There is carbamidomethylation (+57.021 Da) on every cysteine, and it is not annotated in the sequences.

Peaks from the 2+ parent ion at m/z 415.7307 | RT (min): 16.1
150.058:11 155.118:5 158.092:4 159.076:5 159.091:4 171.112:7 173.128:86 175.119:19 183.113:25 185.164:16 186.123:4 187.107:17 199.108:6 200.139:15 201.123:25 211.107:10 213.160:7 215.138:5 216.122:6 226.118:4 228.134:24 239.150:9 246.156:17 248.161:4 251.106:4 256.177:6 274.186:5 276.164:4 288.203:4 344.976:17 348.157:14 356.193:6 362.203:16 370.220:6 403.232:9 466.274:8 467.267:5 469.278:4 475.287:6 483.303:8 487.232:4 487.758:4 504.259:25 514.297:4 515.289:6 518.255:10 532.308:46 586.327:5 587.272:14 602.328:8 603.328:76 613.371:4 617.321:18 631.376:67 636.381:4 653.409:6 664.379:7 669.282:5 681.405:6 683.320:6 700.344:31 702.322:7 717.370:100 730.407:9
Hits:
- LNVRPTM: firm
Modified residues: none
Formula: C35H63N11O10S
Theoretical neutral mass: 829.4480 Da
Intensity explained: 38%
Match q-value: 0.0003
Observed mass: 829.447 Da
Residues the ladder does not order: none
Peak annotations:
150.058  y(1)
251.106  y(2)
348.157  y(3)
504.259  y(4)
603.328  y(5)
717.370  y(6)
228.134  b(2)
483.303  b(4)
681.405  b(6)
487.232  y(4)-17
700.344  y(6)-17
211.107  b(2)-17
466.274  b(4)-17
664.379  b(6)-17
200.139  a(2)
653.409  a(6)
370.220  NVR internal

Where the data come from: Derived from Nicotiana benthamiana. Experimental condition: material: leaf; treatment: vehicle (DMSO). Protease: trypsin. Instrument used: Q Exactive. Fragmentation used: HCD.